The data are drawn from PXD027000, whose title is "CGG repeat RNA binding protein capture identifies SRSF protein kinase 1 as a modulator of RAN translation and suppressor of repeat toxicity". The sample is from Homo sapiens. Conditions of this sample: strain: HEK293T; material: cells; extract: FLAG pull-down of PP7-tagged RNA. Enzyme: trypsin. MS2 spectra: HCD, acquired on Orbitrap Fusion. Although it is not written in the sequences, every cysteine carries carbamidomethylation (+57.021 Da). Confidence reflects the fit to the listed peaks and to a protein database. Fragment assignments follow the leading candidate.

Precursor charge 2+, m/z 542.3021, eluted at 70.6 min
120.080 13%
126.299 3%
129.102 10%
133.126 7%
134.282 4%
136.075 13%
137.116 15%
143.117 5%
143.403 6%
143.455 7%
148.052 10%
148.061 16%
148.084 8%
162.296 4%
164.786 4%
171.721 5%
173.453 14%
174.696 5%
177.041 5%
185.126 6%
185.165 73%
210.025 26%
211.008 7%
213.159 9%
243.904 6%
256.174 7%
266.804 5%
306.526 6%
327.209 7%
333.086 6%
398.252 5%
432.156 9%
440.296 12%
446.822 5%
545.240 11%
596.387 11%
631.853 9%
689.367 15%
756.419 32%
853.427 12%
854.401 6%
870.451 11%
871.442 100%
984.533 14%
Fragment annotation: y2+ at 256.174, y3+ at 327.209, y4+ at 440.296, y6+ at 596.387, y7+ at 756.419, y8+ at 871.442, y9+ at 984.533, b2+ at 213.159, b5+ at 545.240, y1-H2O+ at 137.116, y8-H2O+ at 853.427, a2+ at 185.165, DCG internal at 333.086, DCGV internal at 432.156
Peptide candidates: {"VIDCGVLATK(+8.01)": "firm, 99%"}
PTMs: a heavy SILAC label on K10 | Share of listed intensity explained: 57% | Backbone bonds with an ion: 8 of 9 | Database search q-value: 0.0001 | Order not fixed by the main ion series: T9-K10